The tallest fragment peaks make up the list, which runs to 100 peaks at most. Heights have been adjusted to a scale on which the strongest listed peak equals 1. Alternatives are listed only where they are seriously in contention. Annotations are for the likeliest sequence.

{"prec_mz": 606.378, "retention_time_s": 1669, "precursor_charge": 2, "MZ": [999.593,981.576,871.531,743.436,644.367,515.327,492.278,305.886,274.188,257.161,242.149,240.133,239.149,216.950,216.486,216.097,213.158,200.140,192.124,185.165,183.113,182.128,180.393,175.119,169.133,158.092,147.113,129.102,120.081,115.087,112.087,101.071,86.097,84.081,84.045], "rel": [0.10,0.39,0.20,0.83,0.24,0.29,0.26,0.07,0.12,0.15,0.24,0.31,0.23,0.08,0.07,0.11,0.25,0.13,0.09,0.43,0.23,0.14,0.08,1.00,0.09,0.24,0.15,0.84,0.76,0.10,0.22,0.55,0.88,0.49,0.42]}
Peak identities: 84.05 is immonium E-H2O, 84.08 is immonium K-NH3, 86.10 is immonium L/I, 101.07 is immonium Q, 112.09 is immonium R-NH3, 158.09 is y1-NH3, 175.12 is y1, 185.17 is a2, 213.16 is b2, 242.15 is LQ internal, 257.16 is y2-NH3, 274.19 is y2, 515.33 is y4, 644.37 is y5, 743.44 is y6, 871.53 is y7, 981.58 is y8-H2O, 999.59 is y8
Call: VLQKVEQIVR
Confidence: secure, 99%
Molecular formula: C54H98N16O15
Calculated mass: 1210.7398 Da
Bond coverage: 7 of 9
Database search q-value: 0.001
Organism: Priestia megaterium
Order not fixed by the main ion series: V1-L2, Q7-I8

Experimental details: The material is from Priestia megaterium NBRC 15308 = ATCC 14581. Sample details: strain: NBRC 15308 (ATCC 14581). The proteins underwent trypsin digestion. MS instrument: Q Exactive.